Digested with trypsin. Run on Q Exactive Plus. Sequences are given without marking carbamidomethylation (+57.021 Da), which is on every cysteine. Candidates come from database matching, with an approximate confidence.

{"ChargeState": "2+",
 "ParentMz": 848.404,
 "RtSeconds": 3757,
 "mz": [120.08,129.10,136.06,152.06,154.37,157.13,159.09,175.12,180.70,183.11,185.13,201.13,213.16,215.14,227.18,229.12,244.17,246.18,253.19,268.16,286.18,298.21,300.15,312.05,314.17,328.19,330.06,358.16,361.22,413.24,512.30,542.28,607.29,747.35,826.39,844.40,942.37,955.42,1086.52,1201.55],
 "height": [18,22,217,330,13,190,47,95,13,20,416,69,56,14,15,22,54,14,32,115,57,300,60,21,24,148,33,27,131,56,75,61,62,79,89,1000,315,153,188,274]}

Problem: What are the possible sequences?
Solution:
1) AILVDLEPGT[+79.9663]MDSVR (prob. 99%)

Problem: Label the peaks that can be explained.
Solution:
157.13  a2
175.12  y1
185.13  b2
201.13  internal DL-CO
213.16  internal LV
227.18  internal IL
229.12  internal DL
298.21  b3
328.19  internal LVD
358.16  internal DLE
361.22  y3
512.30  b5
607.29  y5
747.35  y7-H3PO4
844.40  y8-H3PO4
942.37  y8
1086.52  y10-H3PO4
1201.55  y11-H3PO4

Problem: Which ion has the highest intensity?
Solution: The m/z 844.40 peak is y8-H3PO4, meaning the last 8 residues (PGTMDSVR), charge 1+ after loss of phosphoric acid.

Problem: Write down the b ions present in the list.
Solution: b2, b3 and b5.

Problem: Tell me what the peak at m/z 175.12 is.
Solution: The peak at m/z 175.12 is assigned to y1, which represents the last residue (R), charge 1+.